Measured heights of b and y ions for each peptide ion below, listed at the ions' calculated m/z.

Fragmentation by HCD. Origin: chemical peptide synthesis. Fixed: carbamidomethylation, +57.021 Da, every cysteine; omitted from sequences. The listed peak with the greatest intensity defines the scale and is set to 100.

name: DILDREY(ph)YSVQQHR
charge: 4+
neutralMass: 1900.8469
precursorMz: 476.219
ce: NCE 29
mz_array: [558.586, 568.295, 440.236, 229.118, 175.119, 520.891, 667.363, 312.178, 754.395, 334.185, 284.651, 377.701, 780.833, 482.549, 613.330, 742.373]
intensity_array: [100, 77, 35, 27, 19, 19, 18, 15, 14, 10, 9, 8, 6, 4, 2, 2]
ion: ["y12³⁺", "y4", "y3", "b2", "y1", "y11³⁺", "y5", "y2", "y6", "y5²⁺", "y4²⁺", "y6²⁺", "y11²⁺", "y10³⁺", "b5", "b6"]

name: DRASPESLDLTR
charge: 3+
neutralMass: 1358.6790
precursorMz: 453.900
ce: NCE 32
mz_array: [504.278, 430.204, 389.251, 656.300, 704.394, 743.332, 175.119, 617.362, 276.167, 264.132, 272.135, 343.172, 372.170, 833.436, 328.654, 971.443, 215.606, 309.184, 856.416]
intensity_array: [100, 78, 47, 38, 36, 26, 20, 20, 15, 5, 5, 4, 4, 4, 3, 3, 2, 1, 1]
ion: ["y4", "b4", "y3", "b6", "y6", "b7", "y1", "y5", "y2", "b5²⁺", "b2", "b3", "b7²⁺", "y7", "b6²⁺", "b9", "b4²⁺", "y5²⁺", "b8"]

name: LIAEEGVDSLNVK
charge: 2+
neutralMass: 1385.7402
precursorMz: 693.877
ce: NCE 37
mz_array: [227.175, 560.340, 360.224, 675.367, 831.457, 1160.579, 960.500, 298.213, 473.308, 147.113, 246.181, 1089.542, 774.436, 427.255, 1273.663]
intensity_array: [100, 47, 46, 42, 39, 37, 25, 22, 18, 15, 15, 13, 8, 3, 2]
ion: ["b2", "y5", "y3", "y6", "y8", "y11", "y9", "b3", "y4", "y1", "y2", "y10", "y7", "b4", "y12"]

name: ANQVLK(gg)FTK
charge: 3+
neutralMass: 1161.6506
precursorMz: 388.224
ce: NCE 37
mz_array: [395.229, 248.160, 147.113, 637.367, 186.087, 314.146, 750.451, 413.214, 849.519, 375.729, 198.118, 425.263]
intensity_array: [100, 77, 68, 35, 34, 31, 18, 8, 5, 3, 2, 2]
ion: ["y3", "y2", "y1", "y4", "b2", "b3", "y5", "b4", "y6", "y5²⁺", "y3²⁺", "y6²⁺"]

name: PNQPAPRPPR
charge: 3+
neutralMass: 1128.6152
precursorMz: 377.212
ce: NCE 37
mz_array: [395.738, 369.224, 175.119, 212.103, 516.789, 347.211, 311.693, 790.468, 622.378, 340.162, 693.415, 272.172, 459.767]
intensity_array: [100, 69, 60, 52, 43, 31, 30, 27, 14, 13, 12, 11, 4]
ion: ["y7²⁺", "y3", "y1", "b2", "y9²⁺", "y6²⁺", "y5²⁺", "y7", "y5", "b3", "y6", "y2", "y8²⁺"]

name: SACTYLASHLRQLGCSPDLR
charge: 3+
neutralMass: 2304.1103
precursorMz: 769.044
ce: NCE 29
mz_array: [769.896, 288.203, 861.957, 805.415, 994.013, 943.489, 1009.465, 1074.028, 657.851, 751.383, 726.380, 319.107, 159.076, 747.345, 804.367, 601.309, 420.155, 1045.510, 175.119, 583.218, 694.841, 1066.007]
intensity_array: [100, 51, 42, 40, 39, 32, 17, 15, 10, 10, 9, 7, 6, 6, 6, 5, 4, 4, 3, 3, 3, 3]
ion: ["y13²⁺", "y2", "y15²⁺", "y14²⁺", "y17²⁺", "y16²⁺", "b18²⁺", "y18²⁺", "y11²⁺", "b13²⁺", "y12²⁺", "b3", "b2", "y6", "y7", "y10²⁺", "b4", "y9", "y1", "b5", "b12²⁺", "b19²⁺"]

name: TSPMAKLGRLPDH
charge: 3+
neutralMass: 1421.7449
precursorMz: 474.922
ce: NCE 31
mz_array: [617.840, 156.077, 503.793, 569.313, 189.087, 807.447, 694.363, 368.156, 468.275, 1006.579, 661.356, 935.542, 404.227, 634.345, 271.104, 481.241]
intensity_array: [100, 64, 48, 43, 39, 20, 16, 9, 9, 9, 7, 7, 5, 5, 2, 2]
ion: ["y11²⁺", "y1", "y9²⁺", "y10²⁺", "b2", "y7", "y6", "y3", "y8²⁺", "y9", "y12²⁺", "y8", "y7²⁺", "b12²⁺", "y2", "y4"]

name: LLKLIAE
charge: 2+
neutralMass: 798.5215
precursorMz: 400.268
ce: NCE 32
mz_array: [148.060, 355.270, 468.354, 573.361, 219.098, 227.175, 686.445, 581.438, 332.182, 652.476, 445.266]
intensity_array: [100, 60, 59, 53, 52, 30, 21, 13, 7, 7, 4]
ion: ["y1", "b3", "b4", "y5", "y2", "b2", "y6", "b5", "y3", "b6", "y4"]

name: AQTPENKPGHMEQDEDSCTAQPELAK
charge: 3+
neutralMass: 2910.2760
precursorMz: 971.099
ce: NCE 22
mz_array: [1306.074, 557.329, 904.381, 1177.984]
intensity_array: [100, 50, 50, 50]
ion: ["y23²⁺", "y5", "b16²⁺", "b21²⁺"]

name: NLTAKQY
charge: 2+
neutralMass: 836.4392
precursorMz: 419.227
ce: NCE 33
mz_array: [182.081, 610.320, 438.235, 228.134, 310.140, 509.272, 329.182, 264.661, 528.314]
intensity_array: [100, 41, 35, 28, 26, 22, 12, 6, 5]
ion: ["y1", "y5", "y3", "b2", "y2", "y4", "b3", "b5²⁺", "b5"]

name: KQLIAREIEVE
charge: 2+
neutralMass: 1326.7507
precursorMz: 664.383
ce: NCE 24
mz_array: [590.856, 541.322, 1071.604, 1199.663, 247.129, 148.060, 845.436, 958.520, 1081.636, 370.245, 952.594, 476.801, 257.161, 600.335, 483.329, 376.171, 774.399, 1180.705, 554.366, 710.467, 839.510]
intensity_array: [100, 53, 28, 19, 17, 12, 12, 12, 11, 8, 8, 7, 6, 6, 5, 4, 3, 3, 2, 2, 2]
ion: ["b10²⁺", "b9²⁺", "y9", "y10", "y2", "y1", "y7", "y8", "b9", "b3", "b8", "b8²⁺", "b2", "y10²⁺", "b4", "y3", "y6", "b10", "b5", "b6", "b7"]

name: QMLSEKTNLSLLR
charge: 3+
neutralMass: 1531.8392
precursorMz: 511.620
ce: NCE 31
mz_array: [488.319, 580.835, 637.377, 816.494, 472.798, 715.446, 601.403, 401.287, 175.119, 537.319, 288.203, 702.898, 944.589, 260.106, 373.190, 1073.631, 301.205, 1160.663, 244.663, 408.751, 589.265]
intensity_array: [100, 93, 71, 48, 37, 37, 35, 27, 17, 14, 13, 13, 10, 9, 4, 3, 2, 2, 1, 1, 1]
ion: ["y4", "y10²⁺", "y11²⁺", "y7", "y8²⁺", "y6", "y5", "y3", "y1", "y9²⁺", "y2", "y12²⁺", "y8", "b2", "b3", "y9", "y5²⁺", "y10", "y4²⁺", "y7²⁺", "b5"]